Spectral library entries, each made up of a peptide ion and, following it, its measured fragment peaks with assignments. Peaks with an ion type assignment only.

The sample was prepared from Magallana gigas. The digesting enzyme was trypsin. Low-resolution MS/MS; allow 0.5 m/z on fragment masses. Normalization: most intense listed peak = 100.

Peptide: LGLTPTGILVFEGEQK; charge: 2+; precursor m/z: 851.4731
1317.7; 100 (y12) | 1318.7; 72 (y12 iso1) | 842.7; 63 (prec-H2O(2+)) | 659.6; 56 (y12(2+)) | 737.4; 44 (y6) | 949.5; 34 (y8)
710.1; 34 (y13(2+)) | 836.5; 24 (y7) | 738.3; 24 (y6 iso1) | 950.6; 21 (y8 iso1) | 735.4; 20 (b8-H2O) | 947.6; 18 (b10-H2O)
965.6; 16 (b10) | 837.5; 14 (y7 iso1) | 385.4; 13 (b4) | 1119.6; 13 (y10) | 461.3; 12 (y4) | 736.5; 12 (b8-H2O iso1)
367.3; 11 (b4-H2O) | 590.3; 11 (y5) | 966.6; 11 (b10 iso1) | 1062.6; 10 (y9) | 753.5; 10 (b8) | 1241.7; 10 (b12)
1120.6; 8 (y10 iso1) | 948.6; 7 (b10-H2O iso1) | 565.3; 6 (b6-H2O) | 622.4; 6 (b7-H2O) | 1063.5; 6 (y9 iso1) | 754.5; 6 (b8 iso1)
1223.7; 5 (b12-H2O) | 1220.7; 4 (y11) | 357.4; 4 (a4) | 819.4; 4 (y7-NH3) | 583.3; 4 (b6) | 640.5; 4 (b7)
1221.6; 4 (y11 iso1) | 1242.8; 4 (b12 iso1) | 1299.7; 4 (y12-H2O) | 462.3; 4 (y4 iso1) | 1418.8; 4 (y13) | 1419.8; 4 (y13 iso1)
1555.8; 3 (b15) | 866.5; 3 (b9)
ID confidence: 99%

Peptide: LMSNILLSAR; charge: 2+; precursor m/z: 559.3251
550.4; 100 (prec-H2O(2+)) | 873.6; 67 (y8) | 333.3; 32 (y3) | 446.3; 29 (y4 or b4) | 874.6; 23 (y8 iso1) | 542.3; 22 (b5-NH3)
672.5; 18 (y6 or b6) | 541.4; 18 (y5-H2O or b5-H2O) | 786.6; 13 (y7) | 785.5; 12 (b7) | 217.2; 12 (a2) | 245.2; 10 (b2)
428.5; 9 (y8-H2O(2+) or y4-H2O) | 655.4; 8 (b6-NH3) | 543.3; 6 (b5-NH3 iso1) | 175.1; 3 (y1) | 872.5; 3 (b8) | 787.7; 2 (y7 iso1)
ID confidence: 99%

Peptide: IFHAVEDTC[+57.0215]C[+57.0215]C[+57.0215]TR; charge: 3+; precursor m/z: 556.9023
451.2; 100 (b4-H2O) | 596.1; 68 (y4) | 537.3; 37 (b9(2+)) | 457.4; 26 (b8(2+)) | 756.2; 26 (y5) | 436.2; 21 (y3)
429.3; 19 (y6(2+)) | 597.2; 15 (y4 iso1) | 697.4; 13 (b6 or b11(2+)) | 812.4; 12 (b7) | 913.4; 9 (b8) | 568.3; 9 (b5)
757.2; 7 (y5 iso1) | 486.8; 7 (y7(2+))
ID confidence: 99%

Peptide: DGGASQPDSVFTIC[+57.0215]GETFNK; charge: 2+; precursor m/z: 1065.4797
1614.8; 100 (y14) | 1615.8; 61 (y14 iso1) | 855.5; 60 (y7) | 1216.6; 52 (y10) | 1217.6; 25 (y10 iso1) | 1257.6; 21 (b13-H2O)
856.4; 19 (y7 iso1) | 968.6; 17 (y8) | 1043.6; 16 (b11-H2O) | 863.0; 14 (y15-H2O(2+)) | 1275.6; 13 (b13) | 915.6; 13 (y16(2+))
896.4; 12 (b10-H2O) | 516.2; 12 (b6) | 914.4; 11 (b10) | 872.3; 11 (y15(2+)) | 1402.8; 11 (y12) | 695.4; 11 (y6)
979.7; 9 (y18(2+)) | 498.2; 9 (b6-H2O) | 1258.5; 9 (b13-H2O iso1) | 1008.2; 9 (y19(2+)) | 1315.8; 8 (y11) | 1276.6; 8 (b13 iso1)
807.9; 7 (y14(2+)) | 969.6; 6 (y8 iso1) | 1596.9; 6 (y14-H2O) | 1144.6; 6 (b12-H2O) | 897.6; 5 (b10-H2O iso1) | 1435.7; 5 (b14)
1403.7; 5 (y12 iso1) | 509.4; 5 (y4) | 1621.8; 4 (b16) | 815.4; 4 (b9) | 1622.8; 3 (b16 iso1) | 1316.7; 3 (y11 iso1)
837.4; 3 (y7-H2O) | 492.3; 3 (y4-NH3)
ID confidence: 99%

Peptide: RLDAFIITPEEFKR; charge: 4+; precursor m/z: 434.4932
510.5; 100 (y8(2+)) | 453.9; 27 (y7(2+)) | 603.4; 26 (b5) | 567.0; 24 (y9(2+)) | 378.4; 15 (y9(3+)) | 359.0; 15 (b6(2+))
340.7; 11 (y8(3+)) | 415.4; 10 (b7(2+)) | 716.5; 9 (b6) | 604.4; 8 (b5 iso1) | 456.4; 8 (b4) | 466.0; 4 (b8(2+))
514.4; 3 (b9(2+)) | 717.5; 3 (b6 iso1) | 457.4; 2 (b4 iso1)
ID confidence: 99%

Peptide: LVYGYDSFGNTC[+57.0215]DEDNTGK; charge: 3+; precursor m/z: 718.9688
963.1; 100 (y17-H2O(2+)) | 972.1; 28 (y17(2+)) | 778.4; 13 (y7) | 890.5; 11 (y16(2+)) | 609.5; 11 (b11(2+)) | 976.7; 10 (b17(2+))
680.4; 9 (b12-H2O(2+)) | 938.4; 9 (y8) | 520.2; 9 (y9(2+)) | 780.4; 9 (y14(2+) or b7-H2O) | 679.4; 8 (y12(2+)) | 596.4; 7 (b5)
663.4; 7 (y6) | 945.3; 6 (b8)
ID confidence: 99%